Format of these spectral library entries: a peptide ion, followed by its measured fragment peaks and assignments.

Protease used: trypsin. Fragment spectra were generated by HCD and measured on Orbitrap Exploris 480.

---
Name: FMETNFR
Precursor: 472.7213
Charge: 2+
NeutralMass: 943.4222
mzs: [104.053, 120.081, 158.096, 175.120, 199.181, 203.119, 233.097, 251.123, 261.092, 262.091, 279.118, 305.161, 322.189, 327.133, 345.143, 390.179, 399.186, 419.206, 436.233, 520.256, 532.274, 537.281, 618.362, 622.295, 648.314, 649.310, 666.324, 717.426, 718.338, 779.358, 780.343, 797.366]
intensities: [56, 622, 36, 63, 29, 600, 20, 486, 27, 15, 70, 26, 26, 13, 12, 13, 10, 32, 49, 17, 12, 296, 11, 13, 125, 59, 1000, 11, 47, 29, 15, 428]
assignment: ["immonium M", "immonium F", null, "y1", null, null, "internal ME-CO", "a2", "internal ME", null, "b2", "y2-NH3", "y2", "internal ETN-H2O", "internal ETN", "y6-H2O(2+)", "y6(2+)", "y3-NH3", "y3", "y4-NH3", null, "y4", null, null, "y5-H2O", null, "y5", null, null, "y6-H2O", "y6-NH3", "y6"]
P(correct): 0.99

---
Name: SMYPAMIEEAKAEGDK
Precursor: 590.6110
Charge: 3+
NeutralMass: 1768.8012
mzs: [104.054, 110.072, 120.082, 129.103, 130.087, 136.076, 141.103, 143.082, 147.113, 157.099, 159.113, 169.098, 175.121, 186.124, 187.109, 191.086, 203.086, 217.138, 219.081, 233.129, 261.126, 267.118, 300.139, 319.163, 332.164, 359.692, 377.195, 382.144, 385.230, 413.224, 413.747, 448.204, 463.565, 474.225, 476.274, 517.921, 519.241, 542.267, 545.279, 548.293, 605.311, 610.797, 646.314, 647.336, 662.360, 685.839, 694.843, 718.380, 729.363, 736.350, 776.377, 847.419, 848.412, 851.378, 922.415, 947.452, 958.460, 976.460, 993.455, 1015.407, 1071.534, 1089.546, 1220.593, 1291.631]
intensities: [56, 52, 96, 185, 38, 894, 142, 594, 91, 51, 121, 312, 75, 37, 89, 611, 35, 54, 398, 62, 71, 39, 232, 70, 64, 35, 272, 58, 50, 83, 42, 41, 338, 122, 44, 77, 127, 38, 82, 45, 50, 225, 259, 75, 37, 53, 1000, 113, 45, 44, 291, 167, 46, 80, 62, 53, 57, 419, 144, 46, 48, 261, 150, 129]
assignment: ["immonium M", null, null, "y1-H2O", "y1-NH3", "immonium Y", "internal PA-CO", null, "y1", null, null, "internal PA", null, null, null, "a2", "internal AM", null, "b2", "internal YP-CO", "internal YP", null, "internal PAM", "y3", "internal YPA", "y7(2+)", null, "b3", null, "internal PAMI", null, "y4", "y13(3+)", null, null, "y14(3+)", "y5", "internal PAMIE", "y10(2+)", null, null, "y11(2+)", "y12(2+)", "y6", null, "y13-H2O(2+)", "y13(2+)", "y7", null, null, "y14(2+)", "y8", null, null, null, null, "y9-H2O", "y9", null, null, "y10-H2O", "y10", "y11", "y12"]
P(correct): 0.99